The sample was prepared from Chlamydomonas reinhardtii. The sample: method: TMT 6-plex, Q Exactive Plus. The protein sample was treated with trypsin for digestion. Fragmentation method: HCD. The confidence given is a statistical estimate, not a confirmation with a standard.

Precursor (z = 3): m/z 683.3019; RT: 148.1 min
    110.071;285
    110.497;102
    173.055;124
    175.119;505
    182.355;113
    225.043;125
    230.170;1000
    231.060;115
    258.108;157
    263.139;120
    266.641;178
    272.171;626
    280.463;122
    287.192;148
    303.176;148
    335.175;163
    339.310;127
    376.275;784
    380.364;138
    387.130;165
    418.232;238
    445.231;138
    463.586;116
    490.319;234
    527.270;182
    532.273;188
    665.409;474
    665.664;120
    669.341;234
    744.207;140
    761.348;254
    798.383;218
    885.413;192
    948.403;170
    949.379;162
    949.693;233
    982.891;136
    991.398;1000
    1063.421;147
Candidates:
1) [+229.1629]-GMGGGGDDDATSEAASHAGR (0.99)
PTMs: a TMT 6/10/11-plex tag on the N-terminus
Molecular formula: C76[13C]4H127N26[15N]O34S
Theoretical neutral mass: 2046.8864 Da
Precursor mass error: -1.2 ppm
Intensity explained: 48%
Bonds covered: 11 of 19
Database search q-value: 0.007
Species: Chlamydomonas reinhardtii
Annotation: 110.071 is imm(H); 175.119 is y1; 230.170 is intact tag; 287.192 is b1; 303.176 is y3; 335.175 is y7²⁺; 418.232 is b2; 527.270 is y5; 532.273 is b4; 669.341 is y7; 761.348 is b7; 798.383 is y8; 885.413 is y9; 991.398 is b9